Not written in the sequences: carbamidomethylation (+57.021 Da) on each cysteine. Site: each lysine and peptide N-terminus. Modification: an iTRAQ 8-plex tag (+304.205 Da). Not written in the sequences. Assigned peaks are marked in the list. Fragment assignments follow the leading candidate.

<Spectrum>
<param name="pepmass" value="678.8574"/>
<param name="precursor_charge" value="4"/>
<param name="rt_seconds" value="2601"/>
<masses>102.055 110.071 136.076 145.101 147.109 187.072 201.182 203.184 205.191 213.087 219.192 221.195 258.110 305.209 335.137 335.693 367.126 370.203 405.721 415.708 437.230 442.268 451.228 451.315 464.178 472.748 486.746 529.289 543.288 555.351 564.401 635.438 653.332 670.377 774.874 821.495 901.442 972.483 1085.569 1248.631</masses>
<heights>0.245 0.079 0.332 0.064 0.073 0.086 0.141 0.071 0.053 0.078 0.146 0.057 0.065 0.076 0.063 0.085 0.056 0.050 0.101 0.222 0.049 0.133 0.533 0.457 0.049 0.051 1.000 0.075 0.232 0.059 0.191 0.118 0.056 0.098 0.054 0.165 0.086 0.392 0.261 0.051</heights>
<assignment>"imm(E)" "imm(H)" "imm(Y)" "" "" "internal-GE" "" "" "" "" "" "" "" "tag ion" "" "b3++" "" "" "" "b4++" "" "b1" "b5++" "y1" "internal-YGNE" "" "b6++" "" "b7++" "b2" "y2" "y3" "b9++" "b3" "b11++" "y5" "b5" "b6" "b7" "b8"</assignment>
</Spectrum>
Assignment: HIDCAAIYGNETEIGEALK [99%]
Precursor error: -1.7 ppm; Matched intensity: 81%; Bond coverage: 14 of 18; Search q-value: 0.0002; Residues whose order the peaks leave open: N10-E11, T12-I14, G15-E16

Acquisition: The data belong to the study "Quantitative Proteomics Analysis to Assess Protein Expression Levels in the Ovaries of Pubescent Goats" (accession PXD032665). The material is from Capra hircus. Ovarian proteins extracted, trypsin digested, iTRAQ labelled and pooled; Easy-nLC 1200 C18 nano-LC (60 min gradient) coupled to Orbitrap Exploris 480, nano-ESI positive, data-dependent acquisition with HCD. Proteins were digested with trypsin.